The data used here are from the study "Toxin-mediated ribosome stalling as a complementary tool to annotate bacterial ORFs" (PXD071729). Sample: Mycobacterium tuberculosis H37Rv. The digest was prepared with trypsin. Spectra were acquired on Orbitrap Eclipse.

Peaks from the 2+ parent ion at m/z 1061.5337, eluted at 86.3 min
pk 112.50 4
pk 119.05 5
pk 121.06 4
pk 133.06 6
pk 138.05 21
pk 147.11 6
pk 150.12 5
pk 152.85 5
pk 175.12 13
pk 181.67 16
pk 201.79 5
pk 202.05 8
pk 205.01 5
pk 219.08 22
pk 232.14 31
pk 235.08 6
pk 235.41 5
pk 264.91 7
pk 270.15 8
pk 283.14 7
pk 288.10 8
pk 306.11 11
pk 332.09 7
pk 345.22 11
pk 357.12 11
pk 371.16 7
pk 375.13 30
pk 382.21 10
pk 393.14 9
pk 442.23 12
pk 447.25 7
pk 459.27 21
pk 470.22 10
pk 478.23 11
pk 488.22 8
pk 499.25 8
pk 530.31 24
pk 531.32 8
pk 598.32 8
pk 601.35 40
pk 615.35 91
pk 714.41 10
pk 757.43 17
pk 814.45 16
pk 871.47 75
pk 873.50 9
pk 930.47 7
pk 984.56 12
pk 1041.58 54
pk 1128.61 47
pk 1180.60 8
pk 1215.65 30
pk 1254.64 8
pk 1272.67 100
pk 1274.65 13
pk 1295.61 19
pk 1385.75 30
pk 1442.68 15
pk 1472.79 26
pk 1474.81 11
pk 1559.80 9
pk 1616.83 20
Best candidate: AM(+15.99)SSLGSSLGSSGLGGGVAANLGR
Match confidence: 99%
Alternatives: none
Mods: oxidation on M2
Elemental formula: C85H148N28O33S
Monoisotopic mass: 2121.0484 Da
Matched intensity: 65%
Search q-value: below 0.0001
Protein: PPE family protein PPE18 (PPE18, L7N675)
Location: 288-311
Taxon: Mycobacterium tuberculosis
What each peak is:
- 175.12: y1
- 219.08: b2
- 232.14: y2
- 235.08: int M(+15.99)S
- 288.10: b3-H2O
- 306.11: b3
- 345.22: y3
- 375.13: b4-H2O
- 393.14: b4
- 442.23: b5-CH4SO
- 459.27: y4
- 488.22: b5-H2O
- 499.25: b6-CH4SO
- 530.31: y5
- 601.35: y6
- 757.43: y8
- 814.45: y9
- 871.47: y10
- 984.56: y11
- 1041.58: y12
- 1128.61: y13
- 1215.65: y14
- 1254.64: y15-H2O
- 1272.67: y15
- 1385.75: y16
- 1472.79: y17
- 1559.80: y18
- 1616.83: y19
Likely also present: ANYSM(+15.99)VFDSYSEVPANVSK/2 at m/z 1062.48, with y1 147.11, y4 447.25, y6 615.35, y7 714.41, y12 1295.61, y13 1442.68